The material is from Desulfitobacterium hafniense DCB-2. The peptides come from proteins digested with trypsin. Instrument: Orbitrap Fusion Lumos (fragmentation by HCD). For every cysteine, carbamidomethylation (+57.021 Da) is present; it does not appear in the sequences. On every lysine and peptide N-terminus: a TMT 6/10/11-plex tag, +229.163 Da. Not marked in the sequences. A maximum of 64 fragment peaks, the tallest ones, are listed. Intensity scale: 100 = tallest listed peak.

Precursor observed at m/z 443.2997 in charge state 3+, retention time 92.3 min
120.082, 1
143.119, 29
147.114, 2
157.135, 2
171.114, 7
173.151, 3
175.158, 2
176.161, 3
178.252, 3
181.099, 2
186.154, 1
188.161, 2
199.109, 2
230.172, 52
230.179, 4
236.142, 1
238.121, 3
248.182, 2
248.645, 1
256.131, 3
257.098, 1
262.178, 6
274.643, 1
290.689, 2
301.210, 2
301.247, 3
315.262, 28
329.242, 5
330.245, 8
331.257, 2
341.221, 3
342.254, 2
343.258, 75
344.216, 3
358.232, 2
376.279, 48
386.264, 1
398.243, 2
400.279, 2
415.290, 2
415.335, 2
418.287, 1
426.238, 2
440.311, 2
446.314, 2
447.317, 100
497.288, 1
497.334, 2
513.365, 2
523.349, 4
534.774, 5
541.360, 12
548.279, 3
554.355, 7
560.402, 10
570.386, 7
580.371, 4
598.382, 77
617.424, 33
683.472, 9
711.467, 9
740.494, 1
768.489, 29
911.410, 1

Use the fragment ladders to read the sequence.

Neutral precursor mass: 1326.877 Da, from m/z 443.2997 at charge 3+.

y ladder as read from the C-terminus, with water plus a proton (19.018) as the base:
y1 376.279: +357.261 = K(+229.16)
y2 447.317: +71.038 = A
y3 560.402: +113.085 = L/I
y4 617.424: +57.022 = G
Last y ion to MH+: 710.46 = an unread stretch

Starting from a proton (1.007), the b series reads from the N-terminus:
b1 343.258: +342.251 = L/I with the terminal +229.16
b2 440.311: +97.053 = P
b3 541.360: +101.049 = T
b4 598.382: +57.022 = G
b5 711.467: +113.085 = L/I
b6 768.489: +57.022 = G
From the end of the b ladder to the whole peptide (MH+, less water): 541.38 = an unread stretch

Peptide match IPTGIGLAK; calc. mass 1326.864 Da. Telling L from I takes more than these masses.

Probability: 99%
Fragment ions:
internal GI-CO: 143.119
internal GI: 171.114
internal PT-H2O: 181.099
internal PT: 199.109
intact tag: 230.172
internal PTG-H2O: 238.121
internal PTG: 256.131
a1: 315.262
internal GIGL: 341.221
b1: 343.258
y1: 376.279
internal PTGIG: 426.238
b2: 440.311
y2: 447.317
a3: 513.365
b3-H2O: 523.349
b3: 541.360
y3: 560.402
a4: 570.386
b4-H2O: 580.371
b4: 598.382
y4: 617.424
a5: 683.472
b5: 711.467
a6: 740.494
b6: 768.489